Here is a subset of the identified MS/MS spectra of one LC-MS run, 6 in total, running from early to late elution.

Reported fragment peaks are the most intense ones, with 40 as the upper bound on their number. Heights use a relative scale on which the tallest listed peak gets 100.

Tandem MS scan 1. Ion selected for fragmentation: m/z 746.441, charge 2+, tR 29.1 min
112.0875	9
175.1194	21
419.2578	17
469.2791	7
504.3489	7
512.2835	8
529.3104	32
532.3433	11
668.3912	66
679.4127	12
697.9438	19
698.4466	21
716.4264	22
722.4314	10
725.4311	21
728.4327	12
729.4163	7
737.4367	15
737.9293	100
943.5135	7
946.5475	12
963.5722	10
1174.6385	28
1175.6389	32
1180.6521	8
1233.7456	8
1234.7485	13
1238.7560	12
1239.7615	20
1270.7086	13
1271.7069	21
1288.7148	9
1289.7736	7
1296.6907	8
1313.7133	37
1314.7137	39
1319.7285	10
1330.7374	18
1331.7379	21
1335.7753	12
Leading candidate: [TMTpro]-NIFQRPLGSR
Reliability: 99%
Other possibilities: none
Ion assignments: {"112.0875": "Imm-R-NH3", "175.1194": "y1", "419.2578": "b1", "504.3489": "a2", "512.2835": "y5-NH3", "529.3104": "y5", "532.3433": "b2", "668.3912": "y6-NH3", "679.4127": "b3", "737.4367": "prec-H2O^2+", "737.9293": "prec-NH3^2+", "943.5135": "y8-NH3", "946.5475": "b5-NH3", "963.5722": "b5"}

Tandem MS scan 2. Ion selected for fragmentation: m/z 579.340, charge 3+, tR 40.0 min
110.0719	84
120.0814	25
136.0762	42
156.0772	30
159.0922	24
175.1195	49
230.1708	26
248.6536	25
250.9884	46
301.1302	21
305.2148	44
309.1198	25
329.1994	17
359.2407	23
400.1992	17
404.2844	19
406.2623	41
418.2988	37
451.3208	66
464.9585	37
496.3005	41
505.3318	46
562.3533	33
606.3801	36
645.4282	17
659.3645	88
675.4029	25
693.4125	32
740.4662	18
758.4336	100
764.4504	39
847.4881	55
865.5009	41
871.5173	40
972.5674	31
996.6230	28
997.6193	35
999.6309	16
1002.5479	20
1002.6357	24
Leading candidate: [TMTpro]-TVTSATIVYHLAR
Reliability: 99%
Other possibilities: none
Ion assignments: {"110.0719": "Imm-H", "136.0762": "Imm-Y", "175.1195": "y1", "248.6536": "y4^2+", "301.1302": "internal-YH", "305.2148": "cleaved tag", "359.2407": "y3", "400.1992": "internal-VYH", "406.2623": "b1", "496.3005": "y4", "505.3318": "b2", "606.3801": "b3", "659.3645": "y5", "675.4029": "b4-H2O", "693.4125": "b4", "758.4336": "y6", "764.4504": "b5", "847.4881": "b6-H2O", "865.5009": "b6", "871.5173": "y7", "972.5674": "y8"}

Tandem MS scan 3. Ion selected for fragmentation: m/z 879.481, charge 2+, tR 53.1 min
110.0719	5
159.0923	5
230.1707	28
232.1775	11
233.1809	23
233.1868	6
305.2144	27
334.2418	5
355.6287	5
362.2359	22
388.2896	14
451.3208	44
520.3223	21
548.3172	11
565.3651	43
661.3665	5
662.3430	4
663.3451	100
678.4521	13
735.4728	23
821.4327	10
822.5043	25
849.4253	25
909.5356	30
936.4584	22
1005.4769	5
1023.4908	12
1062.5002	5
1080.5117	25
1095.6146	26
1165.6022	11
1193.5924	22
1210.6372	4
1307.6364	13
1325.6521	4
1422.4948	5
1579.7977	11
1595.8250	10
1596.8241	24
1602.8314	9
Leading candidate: [TMTpro]-GWDWSSGINK[TMTpro]
Reliability: 99%
Other possibilities: none
Ion assignments: {"159.0923": "Imm-W", "305.2144": "cleaved tag", "334.2418": "a1", "362.2359": "b1", "451.3208": "y1", "520.3223": "a2", "548.3172": "b2", "565.3651": "y2", "663.3451": "b3", "678.4521": "y3", "735.4728": "y4", "821.4327": "a4", "822.5043": "y5", "849.4253": "b4", "909.5356": "y6", "936.4584": "b5", "1005.4769": "b6-H2O", "1023.4908": "b6", "1062.5002": "b7-H2O", "1080.5117": "b7", "1095.6146": "y7", "1165.6022": "a8", "1193.5924": "b8", "1210.6372": "y8", "1307.6364": "b9"}

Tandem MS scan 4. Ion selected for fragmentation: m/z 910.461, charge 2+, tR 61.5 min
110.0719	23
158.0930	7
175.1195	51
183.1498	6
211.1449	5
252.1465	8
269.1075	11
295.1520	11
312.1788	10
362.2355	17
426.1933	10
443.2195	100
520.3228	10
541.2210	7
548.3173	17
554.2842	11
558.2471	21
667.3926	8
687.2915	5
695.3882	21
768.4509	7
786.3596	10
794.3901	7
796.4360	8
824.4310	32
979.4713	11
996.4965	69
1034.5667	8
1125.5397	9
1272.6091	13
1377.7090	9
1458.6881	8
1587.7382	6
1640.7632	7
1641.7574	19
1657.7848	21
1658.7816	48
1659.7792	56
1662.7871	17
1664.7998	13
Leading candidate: [TMTpro]-GWFEPIVEDMHR
Reliability: 99%
Other possibilities: none
Ion assignments: {"110.0719": "Imm-H", "158.0930": "y1-NH3", "175.1195": "y1", "183.1498": "internal-PI-CO", "211.1449": "internal-PI", "269.1075": "internal-MH", "295.1520": "y2-NH3", "312.1788": "y2", "362.2355": "b1", "426.1933": "y3-NH3", "443.2195": "y3", "520.3228": "a2", "541.2210": "y4-NH3", "548.3173": "b2", "554.2842": "internal-PIVED", "558.2471": "y4", "667.3926": "a3", "687.2915": "y5", "695.3882": "b3", "786.3596": "y6", "796.4360": "a4", "824.4310": "b4", "979.4713": "y8-NH3", "996.4965": "y8", "1034.5667": "b6", "1125.5397": "y9", "1272.6091": "y10", "1377.7090": "b9", "1458.6881": "y11"}

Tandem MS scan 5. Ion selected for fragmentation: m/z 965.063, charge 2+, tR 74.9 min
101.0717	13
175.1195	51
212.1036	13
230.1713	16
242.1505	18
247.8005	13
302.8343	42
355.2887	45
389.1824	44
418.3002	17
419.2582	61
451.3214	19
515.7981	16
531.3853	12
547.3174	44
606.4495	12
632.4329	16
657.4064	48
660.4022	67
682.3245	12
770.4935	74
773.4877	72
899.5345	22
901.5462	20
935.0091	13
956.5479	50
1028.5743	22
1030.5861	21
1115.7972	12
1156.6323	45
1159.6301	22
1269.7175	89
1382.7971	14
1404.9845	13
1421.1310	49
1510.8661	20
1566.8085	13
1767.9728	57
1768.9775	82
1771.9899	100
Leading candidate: [TMTpro]-NQLLQEELGALQLR
Reliability: 99%
Other possibilities: none
Ion assignments: {"101.0717": "Imm-Q", "175.1195": "y1", "242.1505": "internal-QL", "419.2582": "b1", "547.3174": "b2", "657.4064": "y6", "660.4022": "b3", "770.4935": "y7", "773.4877": "b4", "899.5345": "y8", "901.5462": "b5", "956.5479": "prec-NH3^2+", "1028.5743": "y9", "1030.5861": "b6", "1156.6323": "y10", "1159.6301": "b7", "1269.7175": "y11", "1382.7971": "y12", "1510.8661": "y13"}

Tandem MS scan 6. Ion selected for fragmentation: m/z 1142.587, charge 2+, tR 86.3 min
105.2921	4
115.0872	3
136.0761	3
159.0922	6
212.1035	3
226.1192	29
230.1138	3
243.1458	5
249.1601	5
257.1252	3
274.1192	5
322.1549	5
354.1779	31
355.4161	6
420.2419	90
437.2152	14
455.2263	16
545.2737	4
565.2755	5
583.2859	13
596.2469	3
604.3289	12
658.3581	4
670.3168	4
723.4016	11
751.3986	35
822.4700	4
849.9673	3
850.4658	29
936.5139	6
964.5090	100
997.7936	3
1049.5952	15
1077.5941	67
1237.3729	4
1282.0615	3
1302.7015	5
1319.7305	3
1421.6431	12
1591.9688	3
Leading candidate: [TMTpro]-DPSFVNIPQQTQSWYLG
Reliability: 90%
Other possibilities: none
Ion assignments: {"136.0761": "Imm-Y", "159.0922": "Imm-W", "212.1035": "internal-QT-H2O", "226.1192": "internal-PQ", "230.1138": "internal-QT", "257.1252": "internal-QQ", "274.1192": "internal-SW", "354.1779": "internal-PQQ", "420.2419": "b1", "455.2263": "internal-PQQT", "545.2737": "internal-PSFVN", "583.2859": "internal-PQQTQ", "604.3289": "b3", "658.3581": "internal-PSFVNI", "670.3168": "internal-PQQTQS", "723.4016": "a4", "751.3986": "b4", "822.4700": "a5", "850.4658": "b5", "936.5139": "a6", "964.5090": "b6", "1049.5952": "a7", "1077.5941": "b7", "1302.7015": "b9"}

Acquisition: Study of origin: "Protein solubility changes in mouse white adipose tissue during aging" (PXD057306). The sample was sourced from Mus musculus. The study examines how protein solubility (the insoluble proteome) changes in mouse white adipose tissue with aging. Soluble and insoluble tissue fractions were labeled with 18-plex TMT, pooled into one mix, and analyzed as a series of basic pH reverse phase fractions. Sample conditions: run type: fraction series; material: white adipose tissue; fraction: basic pH reverse phase fraction 40. The sample was digested using trypsin. Mass spectrometer Q Exactive HF, fragmentation HCD.